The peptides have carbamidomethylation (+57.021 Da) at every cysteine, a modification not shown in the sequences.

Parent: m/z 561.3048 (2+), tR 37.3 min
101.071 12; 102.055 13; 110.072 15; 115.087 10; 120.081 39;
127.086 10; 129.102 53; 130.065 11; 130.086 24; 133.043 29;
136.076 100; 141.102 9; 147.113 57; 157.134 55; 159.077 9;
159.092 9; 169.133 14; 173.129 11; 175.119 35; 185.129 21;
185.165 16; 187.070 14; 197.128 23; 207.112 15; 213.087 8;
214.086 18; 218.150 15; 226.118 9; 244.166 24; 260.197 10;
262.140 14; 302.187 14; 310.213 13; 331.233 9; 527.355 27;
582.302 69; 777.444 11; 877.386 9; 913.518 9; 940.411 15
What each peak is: 147.113 -> y1 +K, 218.150 -> y2 +A, 331.233 -> y3 +L, 527.355 -> y5 +PV, 777.444 -> y7 +SY, 185.129 -> b2 +LA, 129.102 -> y1-H2O, 130.086 -> y1-NH3, 157.134 -> a2, 310.213 -> internal-PVL, 133.043 -> imm. C(cam), 136.076 -> imm. Y
Sequence: LACSYPVLAK - 0.99
Molecular formula: C51H84N12O14S; Cleavages seen: 6 of 9; Source protein: Pyruvate kinase (PK2, Q2TSW9); Protein positions: 139-148; Species: Phaeodactylum tricornutum; Observed mass: 1120.595 Da

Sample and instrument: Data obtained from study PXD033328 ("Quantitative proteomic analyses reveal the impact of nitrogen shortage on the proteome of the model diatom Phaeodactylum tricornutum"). Sample organism: Phaeodactylum tricornutum. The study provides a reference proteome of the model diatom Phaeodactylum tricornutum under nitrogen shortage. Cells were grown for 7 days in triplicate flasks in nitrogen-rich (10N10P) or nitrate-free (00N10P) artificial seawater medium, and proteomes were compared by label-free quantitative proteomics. Experimental condition: strain: Pt1 CCMP2561; material: cells; time: 7 days. Enzyme: trypsin. Instrument: Q Exactive HF (fragmentation by HCD).